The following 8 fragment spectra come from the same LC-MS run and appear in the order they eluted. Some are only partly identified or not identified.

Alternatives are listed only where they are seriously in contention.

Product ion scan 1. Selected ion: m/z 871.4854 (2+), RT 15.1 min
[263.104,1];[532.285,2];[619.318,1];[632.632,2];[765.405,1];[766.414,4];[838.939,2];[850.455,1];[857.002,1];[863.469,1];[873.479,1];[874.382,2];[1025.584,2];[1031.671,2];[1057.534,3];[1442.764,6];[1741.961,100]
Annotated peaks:
precursor 1741.961
y13 1442.764
y5 532.285
y14^2 765.405
y8 873.479
Best match: VLSPADK[Carbamidomethyl]TNVKAAWGK
Probability correct: 20%
Competing matches: VLSPAD[Carbamidomethyl]KTNVKAAWGK (10%)
Localization is not certain.

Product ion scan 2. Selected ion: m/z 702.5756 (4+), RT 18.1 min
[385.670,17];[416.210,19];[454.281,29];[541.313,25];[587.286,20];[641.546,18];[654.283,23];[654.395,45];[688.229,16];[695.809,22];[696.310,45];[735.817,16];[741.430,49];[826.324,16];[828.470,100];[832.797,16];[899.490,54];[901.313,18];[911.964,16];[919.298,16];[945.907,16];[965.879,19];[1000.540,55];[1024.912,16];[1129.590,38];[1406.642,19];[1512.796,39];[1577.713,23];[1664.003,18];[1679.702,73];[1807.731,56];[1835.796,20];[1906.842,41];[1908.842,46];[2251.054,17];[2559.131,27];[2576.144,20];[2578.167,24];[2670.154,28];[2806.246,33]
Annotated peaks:
y8 828.470
b15 1807.731
y10 1000.540
y9 899.490
y7 741.430
y6 654.395
y17 1906.842
y11 1129.590
y4 454.281
y23-H2O 2559.131
y5 541.313
y16 1835.796
b18-H2O^2 1024.912
Best match: FT[Dehydrated]PTETNKAEQC[Carbamidomethyl]C[Carbamidomethyl]EETASSISLHGK
Probability correct: 10%
Competing matches: FTPT[Dehydrated]ETNKAEQC[Carbamidomethyl]C[Carbamidomethyl]EETASSISLHGK (10%); FTPTET[Dehydrated]NKAEQC[Carbamidomethyl]C[Carbamidomethyl]EETASSISLHGK (10%)
Localization is not certain.

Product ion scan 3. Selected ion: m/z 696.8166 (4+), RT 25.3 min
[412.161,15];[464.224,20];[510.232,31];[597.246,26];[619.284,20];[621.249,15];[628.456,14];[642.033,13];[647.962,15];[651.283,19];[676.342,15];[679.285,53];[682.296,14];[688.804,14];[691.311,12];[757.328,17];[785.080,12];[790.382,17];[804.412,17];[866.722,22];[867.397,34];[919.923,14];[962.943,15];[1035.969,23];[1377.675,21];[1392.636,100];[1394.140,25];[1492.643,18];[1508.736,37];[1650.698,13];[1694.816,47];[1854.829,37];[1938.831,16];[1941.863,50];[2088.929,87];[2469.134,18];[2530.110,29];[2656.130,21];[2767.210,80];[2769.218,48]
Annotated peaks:
y17 2088.929
b6-NH3 679.285
y16 1941.863
y14 1694.816
y15 1854.829
b5 597.246
y17-H2O^2 1035.969
y22^3 866.722
y11 1377.675
y7^2 464.224
y6 790.382
y5 676.342
y16-NH3^2 962.943
y16^3 647.962
Best match: WQE[Dehydrated]GNVFSC[Carbamidomethyl]SVMHEALHNHYTQK
Probability correct: 60%
Competing matches: WQEGNVFS[Dehydrated]C[Carbamidomethyl]SVMHEALHNHYTQK (15%); WQEGNVFSC[Carbamidomethyl]S[Dehydrated]VMHEALHNHYTQK (10%)
Localization is not certain.
Taxon: Homo sapiens

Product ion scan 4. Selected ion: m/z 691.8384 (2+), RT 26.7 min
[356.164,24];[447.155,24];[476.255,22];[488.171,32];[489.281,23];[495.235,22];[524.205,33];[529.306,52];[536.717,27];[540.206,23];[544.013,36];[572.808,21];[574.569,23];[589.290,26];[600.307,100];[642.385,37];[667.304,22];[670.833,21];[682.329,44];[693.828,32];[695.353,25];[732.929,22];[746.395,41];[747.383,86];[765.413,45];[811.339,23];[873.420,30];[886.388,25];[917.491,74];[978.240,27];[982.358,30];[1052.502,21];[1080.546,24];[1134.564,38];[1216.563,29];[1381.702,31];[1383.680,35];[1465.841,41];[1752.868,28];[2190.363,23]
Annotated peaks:
y5-NH3 600.307
y6-NH3 747.383
y8-NH3 917.491
y6-H2O 746.395
b5-H2O 488.171
y9-NH3 1080.546
y4 489.281
Best match: ST[Dehydrated]DYGIFQINSR
Probability correct: 15%
Competing matches: S[Dehydrated]TDYGIFQINSR (10%); STD[Dehydrated]YGIFQINSR (10%)
Localization is not certain.

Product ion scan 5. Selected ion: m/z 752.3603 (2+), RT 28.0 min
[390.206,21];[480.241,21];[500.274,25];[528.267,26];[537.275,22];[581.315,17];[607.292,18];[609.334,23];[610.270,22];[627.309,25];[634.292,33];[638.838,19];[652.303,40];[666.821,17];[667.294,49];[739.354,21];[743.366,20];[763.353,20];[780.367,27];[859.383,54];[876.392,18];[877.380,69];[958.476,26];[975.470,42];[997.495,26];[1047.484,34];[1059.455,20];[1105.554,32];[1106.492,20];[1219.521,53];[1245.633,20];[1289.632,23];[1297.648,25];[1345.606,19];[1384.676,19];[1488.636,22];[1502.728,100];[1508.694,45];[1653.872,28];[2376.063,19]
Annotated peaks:
y7 877.380
y7-H2O 859.383
y11^2 667.294
y5 652.303
y5-H2O 634.292
y6 780.367
b5 528.267
a5 500.274
b6-H2O 609.334
y4 537.275
y3 390.206
precursor-H2O^2 743.366
Best match: GLIDEVN[Ammonia-loss]QDFTNR
Probability correct: 70%

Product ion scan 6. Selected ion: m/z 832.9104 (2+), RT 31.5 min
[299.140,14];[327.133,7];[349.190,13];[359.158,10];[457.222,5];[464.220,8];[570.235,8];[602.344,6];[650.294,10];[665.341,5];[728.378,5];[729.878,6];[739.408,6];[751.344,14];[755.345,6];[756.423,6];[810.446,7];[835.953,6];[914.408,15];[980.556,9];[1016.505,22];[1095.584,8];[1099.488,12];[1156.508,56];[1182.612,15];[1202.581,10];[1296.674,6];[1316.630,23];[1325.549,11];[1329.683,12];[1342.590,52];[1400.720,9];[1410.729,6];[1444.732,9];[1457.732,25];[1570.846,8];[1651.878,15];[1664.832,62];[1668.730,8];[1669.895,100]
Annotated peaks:
y10 1316.630
y8 1016.505
b11-NH3^2 751.344
b2 349.190
y10-NH3^2 650.294
y9 1202.581
y11 1444.732
Best match: [Carbamidomethyl]-YKNWPESVYFFK
Probability correct: 35%

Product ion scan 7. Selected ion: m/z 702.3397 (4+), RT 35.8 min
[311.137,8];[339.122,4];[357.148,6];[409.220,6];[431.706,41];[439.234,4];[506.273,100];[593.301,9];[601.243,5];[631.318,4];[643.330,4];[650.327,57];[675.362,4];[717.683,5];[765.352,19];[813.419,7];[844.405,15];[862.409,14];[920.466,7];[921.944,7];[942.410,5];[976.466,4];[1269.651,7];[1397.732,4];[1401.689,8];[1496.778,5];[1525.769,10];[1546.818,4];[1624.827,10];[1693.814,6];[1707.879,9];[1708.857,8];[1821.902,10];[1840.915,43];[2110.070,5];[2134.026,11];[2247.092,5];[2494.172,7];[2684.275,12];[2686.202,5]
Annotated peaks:
y4 506.273
y6 650.327
y8^2 431.706
y7 765.352
y8 862.409
b2 311.137
y3 409.220
b3 439.234
Best match: YFKPGM[Carbamidomethyl]PFDLMVFVTNPDGSPAYR
Probability correct: 10%
Competing matches: YFKPGMPFDLM[Carbamidomethyl]VFVTNPDGSPAYR (10%); YFKPGMPFD[Carbamidomethyl]LMVFVTNPDGSPAYR (10%)
Localization is not certain.

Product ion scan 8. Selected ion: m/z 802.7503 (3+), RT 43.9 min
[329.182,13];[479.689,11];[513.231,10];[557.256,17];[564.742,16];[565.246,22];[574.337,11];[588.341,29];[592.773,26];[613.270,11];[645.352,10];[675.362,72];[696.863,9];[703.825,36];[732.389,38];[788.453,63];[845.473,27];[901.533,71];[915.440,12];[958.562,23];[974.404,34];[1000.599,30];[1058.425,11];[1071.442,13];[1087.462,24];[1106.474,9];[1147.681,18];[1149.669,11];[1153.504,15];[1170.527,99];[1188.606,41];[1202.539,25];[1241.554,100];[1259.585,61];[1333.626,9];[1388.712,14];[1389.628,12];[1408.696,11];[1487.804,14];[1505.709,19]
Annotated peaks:
b11-H2O 1241.554
b10-H2O 1170.527
y6 675.362
y8 901.533
y7 788.453
b11 1259.585
b12^2 703.825
b8 974.404
y9 1000.599
y5 588.341
b9 1087.462
b13 1505.709
y10 1147.681
y3-H2O 329.182
b12-NH3 1389.628
y10^2 574.337
Best match: [Carbamidomethyl]-NNNEKDMALTAFVLISLQEAK
Probability correct: 10%
Competing matches: NNNEK[Carbamidomethyl]DMALTAFVLISLQEAK (10%); NNNEKDM[Carbamidomethyl]ALTAFVLISLQEAK (10%); NNNE[Carbamidomethyl]KDMALTAFVLISLQEAK (5%)
Localization is not certain.

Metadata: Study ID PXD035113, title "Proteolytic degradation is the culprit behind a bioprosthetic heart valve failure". The sample derives from Homo sapiens. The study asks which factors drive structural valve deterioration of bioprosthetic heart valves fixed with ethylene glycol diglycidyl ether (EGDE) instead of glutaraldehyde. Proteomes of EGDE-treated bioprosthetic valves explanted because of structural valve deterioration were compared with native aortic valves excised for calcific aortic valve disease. The sample was digested using trypsin. Which instrument? maXis.